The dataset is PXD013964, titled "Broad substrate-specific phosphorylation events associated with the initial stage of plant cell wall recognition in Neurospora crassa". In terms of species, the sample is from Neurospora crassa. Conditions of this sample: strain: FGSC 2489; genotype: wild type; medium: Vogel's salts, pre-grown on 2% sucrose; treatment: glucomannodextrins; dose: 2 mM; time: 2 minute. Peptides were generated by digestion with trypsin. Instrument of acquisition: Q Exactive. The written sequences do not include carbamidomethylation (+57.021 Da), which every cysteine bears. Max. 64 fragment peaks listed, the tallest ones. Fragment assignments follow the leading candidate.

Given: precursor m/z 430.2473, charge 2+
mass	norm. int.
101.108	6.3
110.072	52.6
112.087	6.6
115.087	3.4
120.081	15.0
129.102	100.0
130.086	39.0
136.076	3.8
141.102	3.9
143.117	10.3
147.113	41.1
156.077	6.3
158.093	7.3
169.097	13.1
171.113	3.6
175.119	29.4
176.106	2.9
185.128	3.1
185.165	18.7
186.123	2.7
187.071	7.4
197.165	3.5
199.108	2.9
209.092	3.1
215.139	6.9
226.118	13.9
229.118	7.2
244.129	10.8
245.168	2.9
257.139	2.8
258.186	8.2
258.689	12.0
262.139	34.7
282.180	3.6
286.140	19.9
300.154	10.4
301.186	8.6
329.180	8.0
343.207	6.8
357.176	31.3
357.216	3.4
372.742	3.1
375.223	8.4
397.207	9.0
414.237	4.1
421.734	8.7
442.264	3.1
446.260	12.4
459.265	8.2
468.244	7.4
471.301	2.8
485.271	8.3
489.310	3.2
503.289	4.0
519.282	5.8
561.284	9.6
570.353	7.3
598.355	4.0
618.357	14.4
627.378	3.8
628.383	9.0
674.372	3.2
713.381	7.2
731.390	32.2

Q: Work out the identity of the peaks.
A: 129.102 = y1-18, 147.113 = y1, 130.086 = y1-17, 262.139 = y2, 731.390 = y7, 357.176 = int(GIDA), 286.140 = int(GID), 169.097 = b2-17, 446.260 = y4, 244.129 = y2-18, 300.154 = int(IDA), 561.284 = y5, 397.207 = b4-17, 421.734 = parent-17(2+), 375.223 = y3, 485.271 = b5, 468.244 = b5-17, 713.381 = b7, 101.108 = a1, 414.237 = b4, 598.355 = b6, 282.180 = b3-17, 357.216 = y3-18, 674.372 = y6, 199.108 = b4-17(2+), 186.123 = b2

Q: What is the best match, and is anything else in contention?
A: KGIDAIDK
Confidence in the match: 99%

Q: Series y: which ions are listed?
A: y1, y2, y3, y4, y5, y6 and y7.